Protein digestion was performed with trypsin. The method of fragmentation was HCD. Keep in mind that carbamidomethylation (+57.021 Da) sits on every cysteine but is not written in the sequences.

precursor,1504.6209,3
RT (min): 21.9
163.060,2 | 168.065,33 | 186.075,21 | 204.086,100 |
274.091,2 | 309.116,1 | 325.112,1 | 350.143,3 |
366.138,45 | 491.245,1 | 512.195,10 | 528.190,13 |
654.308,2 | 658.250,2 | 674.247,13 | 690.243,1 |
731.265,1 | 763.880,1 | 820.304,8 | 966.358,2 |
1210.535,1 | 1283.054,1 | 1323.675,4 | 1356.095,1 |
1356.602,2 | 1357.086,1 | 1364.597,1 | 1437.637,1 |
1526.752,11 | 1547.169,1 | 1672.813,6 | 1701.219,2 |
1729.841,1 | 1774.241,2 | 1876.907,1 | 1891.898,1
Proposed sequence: IVN[Glycan:HexNAc7Hex10Fuc1]ETLYENTK 90%
Modifications: an N-glycan of composition HexNAc7Hex10Fuc1 on N3
Molecular formula: C180H295N21O110
Calculated monoisotopic mass: 4510.8136 Da
Matched intensity: 83%
Bonds covered: 2 of 10
Observed mass: 4510.841 Da
Residues the ladder does not order: I1-L6, E8-K11
Annotation:
491.25,y4
654.31,y5
168.07,oxonium HexNAc-2H2O
186.08,oxonium HexNAc-H2O
204.09,oxonium HexNAc
366.14,oxonium HexHexNAc
512.20,oxonium HexHexNAcFuc
528.19,oxonium Hex2HexNAc
763.88,Y1 2+
1323.68,Y0
1526.75,Y1
1672.81,Y1+Fuc
1729.84,Y2
1891.90,Y3